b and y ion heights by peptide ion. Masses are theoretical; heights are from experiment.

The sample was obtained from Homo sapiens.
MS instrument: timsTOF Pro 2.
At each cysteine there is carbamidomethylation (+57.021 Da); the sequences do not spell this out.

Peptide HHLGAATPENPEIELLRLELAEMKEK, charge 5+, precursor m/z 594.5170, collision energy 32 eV
258.638	48	b5^2
275.125	100	b2
294.156	63	b6^2
332.670	51	y5^2
344.680	57	b7^2
388.209	55	b3
393.206	52	b8^2
445.231	38	b4
516.268	5	b5
535.291	37	y4
587.305	49	b6
664.333	19	y5
688.353	23	b7
735.371	30	y6
736.929	61	y12^2
785.405	46	b8
801.450	29	y13^2
857.992	93	y14^2
914.448	44	b9
922.514	10	y15^2
971.040	50	y16^2
977.497	29	y8
996.537	38	b18^2
1092.583	36	y18^2
1117.600	26	b20^2
1141.109	5	y19^2

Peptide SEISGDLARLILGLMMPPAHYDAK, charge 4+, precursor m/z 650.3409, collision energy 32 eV
330.166	18	b3
449.725	100	y8^2
465.238	50	b9^2
496.240	27	y4
515.245	22	y9^2
580.765	36	y10^2
633.299	18	y5
663.375	32	b13^2
665.818	31	y12^2
704.336	42	y6
722.360	65	y13^2
801.389	53	y7
850.957	38	b16^2
898.442	81	y8
949.013	29	y17^2
1029.482	27	y9
1042.553	24	b10
1135.095	24	y21^2
1160.523	7	y10
1325.742	27	b13

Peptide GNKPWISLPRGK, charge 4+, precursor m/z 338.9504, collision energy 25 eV
457.288	84	y4
570.372	100	y5
583.299	36	b5
657.404	57	y6
956.568	97	y8